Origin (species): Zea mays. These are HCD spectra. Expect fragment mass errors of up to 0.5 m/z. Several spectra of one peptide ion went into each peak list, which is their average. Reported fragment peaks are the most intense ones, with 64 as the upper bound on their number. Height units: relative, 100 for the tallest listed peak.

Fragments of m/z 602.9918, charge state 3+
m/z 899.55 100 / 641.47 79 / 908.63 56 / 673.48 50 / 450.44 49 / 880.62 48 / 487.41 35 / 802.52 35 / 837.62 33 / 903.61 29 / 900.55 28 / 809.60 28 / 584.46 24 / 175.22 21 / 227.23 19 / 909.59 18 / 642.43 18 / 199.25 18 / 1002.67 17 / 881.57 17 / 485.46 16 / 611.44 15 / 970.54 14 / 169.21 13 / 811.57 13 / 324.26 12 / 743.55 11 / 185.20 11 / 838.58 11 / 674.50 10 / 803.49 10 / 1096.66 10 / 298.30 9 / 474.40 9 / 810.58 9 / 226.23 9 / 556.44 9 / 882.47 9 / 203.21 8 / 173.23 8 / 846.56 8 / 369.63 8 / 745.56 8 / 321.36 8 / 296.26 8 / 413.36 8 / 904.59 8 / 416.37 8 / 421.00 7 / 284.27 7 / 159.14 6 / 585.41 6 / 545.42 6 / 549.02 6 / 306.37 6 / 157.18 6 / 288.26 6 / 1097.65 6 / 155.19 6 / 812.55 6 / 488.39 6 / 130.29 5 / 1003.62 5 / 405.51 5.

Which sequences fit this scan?
RAWAVGPVAPEADAAVAR, probability 0.99

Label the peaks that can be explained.
157.18	y1-H2O
159.14	immonium W
173.23	y3(2+)
175.22	y1
321.36	b6(2+)
416.37	y4
450.44	y9(2+)
485.46	b4
487.41	y5
488.39	y5+i
556.44	a5
641.47	b6
642.43	b6+i
673.48	y7
674.50	y7+i
802.52	y8
803.49	y8+i
809.60	a8
837.62	b8
838.58	b8+i
899.55	y9
900.55	y9+i
908.63	b9
909.59	b9+i
970.54	y10

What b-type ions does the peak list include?
b4, b6, b8 and b9.

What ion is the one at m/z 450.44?
Peak at m/z 450.44, assigned y9(2+): the last 9 residues (PEADAAVAR), charge 2+.